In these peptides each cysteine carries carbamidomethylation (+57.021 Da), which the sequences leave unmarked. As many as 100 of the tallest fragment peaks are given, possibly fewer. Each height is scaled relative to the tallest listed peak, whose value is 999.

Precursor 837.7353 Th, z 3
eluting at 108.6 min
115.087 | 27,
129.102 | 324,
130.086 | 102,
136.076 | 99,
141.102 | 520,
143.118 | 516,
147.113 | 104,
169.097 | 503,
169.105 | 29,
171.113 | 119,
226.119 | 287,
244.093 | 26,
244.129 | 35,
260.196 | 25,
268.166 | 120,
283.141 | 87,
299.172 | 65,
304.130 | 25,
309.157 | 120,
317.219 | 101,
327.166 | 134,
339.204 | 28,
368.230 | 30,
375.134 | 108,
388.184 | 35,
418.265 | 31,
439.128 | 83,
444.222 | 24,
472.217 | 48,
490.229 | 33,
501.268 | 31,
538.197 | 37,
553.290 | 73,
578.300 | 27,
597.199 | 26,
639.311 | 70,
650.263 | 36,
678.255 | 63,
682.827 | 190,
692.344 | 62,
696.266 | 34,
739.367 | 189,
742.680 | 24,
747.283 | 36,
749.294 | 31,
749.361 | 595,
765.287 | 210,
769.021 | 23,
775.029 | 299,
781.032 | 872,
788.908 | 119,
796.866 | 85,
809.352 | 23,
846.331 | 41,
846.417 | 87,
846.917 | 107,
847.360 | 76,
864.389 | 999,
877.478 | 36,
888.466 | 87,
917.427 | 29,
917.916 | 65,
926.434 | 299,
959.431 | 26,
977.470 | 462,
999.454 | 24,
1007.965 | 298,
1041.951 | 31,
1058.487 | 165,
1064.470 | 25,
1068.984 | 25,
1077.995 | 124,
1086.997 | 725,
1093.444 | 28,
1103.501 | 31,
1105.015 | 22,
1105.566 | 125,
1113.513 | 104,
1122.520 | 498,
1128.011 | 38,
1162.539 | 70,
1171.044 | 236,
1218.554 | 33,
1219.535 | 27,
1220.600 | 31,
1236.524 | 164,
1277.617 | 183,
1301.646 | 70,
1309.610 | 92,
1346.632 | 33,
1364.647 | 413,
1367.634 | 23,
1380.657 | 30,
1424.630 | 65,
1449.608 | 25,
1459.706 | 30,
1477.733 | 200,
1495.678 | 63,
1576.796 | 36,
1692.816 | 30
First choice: GLPAGTYCDVISGDKIN[Deamidated]GNCTGIK 99%
Formula: C105H171N29O38S2
Error: +2.4 ppm
Order not fixed by the main ion series: G1-L2
Fragment ions: [(147.113, "y1 +K"), (260.196, "y2 +I"), (317.219, "y3 +G"), (418.265, "y4 +T"), (578.300, "y5 +C"), (692.344, "y6 +N"), (749.361, "y7 +G"), (864.389, "y8 +N[Deamidated]"), (977.470, "y9 +I"), (1105.566, "y10 +K"), (553.290, "y10 2+"), (1220.600, "y11 +D"), (1277.617, "y12 +G"), (639.311, "y12 2+"), (1364.647, "y13 +S"), (682.827, "y13 2+"), (1477.733, "y14 +I"), (739.367, "y14 2+"), (1576.796, "y15 +V"), (788.908, "y15 2+"), (846.417, "y16 2+ +D"), (926.434, "y17 2+ +C"), (1007.965, "y18 2+ +Y"), (1058.487, "y19 2+ +T"), (1086.997, "y20 2+ +G"), (1122.520, "y21 2+ +A"), (1171.044, "y22 2+ +P"), (781.032, "y22 3+"), (171.113, "b2 +GL"), (268.166, "b3 +P"), (339.204, "b4 +A"), (129.102, "y1-H2O"), (130.086, "y1-NH3"), (847.360, "y8-NH3"), (1346.632, "y13-H2O"), (1459.706, "y14-H2O"), (917.427, "y17-H2O 2+"), (917.916, "y17-NH3 2+"), (999.454, "y18-NH3 2+"), (1077.995, "y20-H2O 2+"), (1113.513, "y21-H2O 2+"), (1162.539, "y22-NH3 2+"), (143.118, "a2"), (141.102, "internal PA-CO"), (169.097, "internal PA"), (226.119, "internal PAG"), (244.129, "internal DK"), (327.166, "internal PAGT"), (375.134, "internal CDV"), (388.184, "internal SGDK"), (439.128, "internal YCD"), (490.229, "internal PAGTY"), (538.197, "internal YCDV"), (650.263, "internal PAGTYC"), (136.076, "Imm-Y"), (846.917, "y16 2+ iso1")]

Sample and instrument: The analysed material came from Homo sapiens. The sample: material: stimulated saliva; extract: LysC and trypsin digest; method: nano-LC C18 reversed phase, Q Exactive HF, top12 DDA HCD. Dissociation method: HCD.